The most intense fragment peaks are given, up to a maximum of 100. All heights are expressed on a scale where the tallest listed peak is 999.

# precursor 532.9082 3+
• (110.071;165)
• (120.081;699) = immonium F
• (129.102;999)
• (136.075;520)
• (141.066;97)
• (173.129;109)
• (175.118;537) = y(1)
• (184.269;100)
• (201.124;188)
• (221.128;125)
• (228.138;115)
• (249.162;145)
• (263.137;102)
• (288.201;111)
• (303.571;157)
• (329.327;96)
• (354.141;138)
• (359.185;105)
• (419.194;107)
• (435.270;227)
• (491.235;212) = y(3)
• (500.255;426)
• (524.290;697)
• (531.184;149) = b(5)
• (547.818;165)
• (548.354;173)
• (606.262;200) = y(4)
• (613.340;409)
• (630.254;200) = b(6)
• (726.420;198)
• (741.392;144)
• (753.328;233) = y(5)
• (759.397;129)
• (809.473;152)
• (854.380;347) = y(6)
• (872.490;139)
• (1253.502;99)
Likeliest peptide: M(+15.99)NPGDVITFDNW(+15.99)R 60%; MNP(+15.99)GDVITFDNW(+15.99)R 15%; something unlisted 25%
Localization is not certain.
Neutral mass: 1595.703 Da

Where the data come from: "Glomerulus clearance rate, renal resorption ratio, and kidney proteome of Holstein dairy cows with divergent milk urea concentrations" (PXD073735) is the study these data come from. The sample comes from Bos taurus. The sample: strain: German Holstein; material: kidney cortex and medulla; medium: total mixed ration, 15% crude protein. Peptides were produced with trypsin as the protease. Run on Q Exactive HF.